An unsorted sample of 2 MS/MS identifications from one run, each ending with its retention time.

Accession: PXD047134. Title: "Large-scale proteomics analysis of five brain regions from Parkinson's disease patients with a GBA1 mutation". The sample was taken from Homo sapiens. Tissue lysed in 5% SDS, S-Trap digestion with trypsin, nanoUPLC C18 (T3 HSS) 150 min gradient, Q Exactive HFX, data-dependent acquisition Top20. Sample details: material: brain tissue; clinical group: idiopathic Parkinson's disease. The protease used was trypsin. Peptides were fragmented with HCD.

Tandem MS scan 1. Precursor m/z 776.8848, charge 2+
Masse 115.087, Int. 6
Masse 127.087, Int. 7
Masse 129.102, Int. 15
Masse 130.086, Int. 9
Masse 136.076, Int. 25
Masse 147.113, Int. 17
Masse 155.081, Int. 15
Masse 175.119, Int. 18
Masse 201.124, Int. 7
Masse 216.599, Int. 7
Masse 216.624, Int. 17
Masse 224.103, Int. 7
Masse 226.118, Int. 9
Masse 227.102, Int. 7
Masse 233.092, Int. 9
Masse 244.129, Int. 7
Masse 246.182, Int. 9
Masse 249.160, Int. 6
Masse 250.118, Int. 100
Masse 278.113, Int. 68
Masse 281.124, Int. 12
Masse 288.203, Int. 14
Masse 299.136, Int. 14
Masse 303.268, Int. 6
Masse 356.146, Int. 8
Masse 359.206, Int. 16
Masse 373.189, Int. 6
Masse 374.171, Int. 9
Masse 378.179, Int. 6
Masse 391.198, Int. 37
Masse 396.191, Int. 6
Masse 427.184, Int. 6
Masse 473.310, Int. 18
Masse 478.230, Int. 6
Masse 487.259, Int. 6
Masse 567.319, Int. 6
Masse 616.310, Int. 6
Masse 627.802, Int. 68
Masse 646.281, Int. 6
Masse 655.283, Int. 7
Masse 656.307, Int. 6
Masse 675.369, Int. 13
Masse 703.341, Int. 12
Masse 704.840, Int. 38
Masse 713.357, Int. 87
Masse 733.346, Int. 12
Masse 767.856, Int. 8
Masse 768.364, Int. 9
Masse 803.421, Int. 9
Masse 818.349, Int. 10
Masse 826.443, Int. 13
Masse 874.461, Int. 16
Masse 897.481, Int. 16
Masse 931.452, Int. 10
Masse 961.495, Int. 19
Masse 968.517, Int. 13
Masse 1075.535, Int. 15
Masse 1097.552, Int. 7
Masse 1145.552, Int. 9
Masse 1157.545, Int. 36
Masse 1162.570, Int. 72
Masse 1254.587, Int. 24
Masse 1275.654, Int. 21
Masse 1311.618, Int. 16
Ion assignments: y1 +K 147.11; y2 +V 246.18; y5 +GAV 473.31; y7 +SN[+0.9840] 675.37; y8 +Q 803.42; y9 +A 874.46; y10 +S 961.50; y11 +N 1075.54; y12 +S 1162.57; y13 +I 1275.65; b2 +NY 278.11; b3 +I 391.20; b4 +S 478.23; y1-H2O 129.10; y1-NH3 130.09; y12-NH3 1145.55; b3-H2O 373.19; b3-NH3 374.17; a2 250.12; p-NH3 2+ 768.36; int IS 201.12; imm. Y 136.08
Best hit: NYISNSAQSN[+0.9840]GAVVK
Estimated probability: 98%
Could also be: n/a
RT: 65.0 min

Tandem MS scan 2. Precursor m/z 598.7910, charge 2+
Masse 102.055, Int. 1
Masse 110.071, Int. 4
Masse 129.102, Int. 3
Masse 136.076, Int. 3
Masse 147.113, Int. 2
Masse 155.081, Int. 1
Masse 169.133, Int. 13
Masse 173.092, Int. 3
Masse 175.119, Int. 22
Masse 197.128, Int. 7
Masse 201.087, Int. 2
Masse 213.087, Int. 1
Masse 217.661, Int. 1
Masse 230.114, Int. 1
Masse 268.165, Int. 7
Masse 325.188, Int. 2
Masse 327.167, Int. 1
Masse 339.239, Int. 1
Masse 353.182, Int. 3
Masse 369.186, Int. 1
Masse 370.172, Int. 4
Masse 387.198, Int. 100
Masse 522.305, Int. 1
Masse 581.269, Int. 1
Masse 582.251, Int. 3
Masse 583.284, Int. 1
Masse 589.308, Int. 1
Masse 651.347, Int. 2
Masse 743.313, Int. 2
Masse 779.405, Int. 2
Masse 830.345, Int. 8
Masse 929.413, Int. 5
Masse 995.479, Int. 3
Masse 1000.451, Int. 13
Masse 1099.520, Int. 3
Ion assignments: y1 +R 175.12; y5 583.28; y6 +C[+57.0215] 743.31; y7 +S 830.35; y8 +V 929.41; y9 +A 1000.45; y10 +V 1099.52; b2 +PV 197.13; b3 +A 268.17; a2 169.13; imm. Y 136.08
Best hit: PVAVSC[+57.0215]SYTGR
Estimated probability: 99%
Could also be: n/a
RT: 50.1 min